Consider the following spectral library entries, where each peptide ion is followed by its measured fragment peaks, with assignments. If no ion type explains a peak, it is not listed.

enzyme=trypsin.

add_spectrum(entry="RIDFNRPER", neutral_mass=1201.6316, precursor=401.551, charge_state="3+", masses=[86.097, 87.056, 112.087, 120.081, 157.108, 158.093, 175.119, 270.193, 270.648, 304.161, 368.196, 385.215, 395.876, 409.717, 467.231, 514.768, 523.773, 532.288, 540.285, 646.330, 654.333], heights=[32, 12, 14, 35, 4, 7, 49, 10, 4, 4, 8, 70, 50, 100, 15, 26, 38, 17, 4, 7, 4], ion=["L/I immonium", "N immonium", "R-NH3 immonium", "F immonium", "y1-H2O", "y1-NH3", "y1", "b2", "y4-NH3++", "y2", "b3-NH3", "b3", "parent-NH3+++", "y6++", "y7++", "b8++", "y8++", "b4", "y4-NH3", "b5", "y5-NH3"])
P(correct): 99%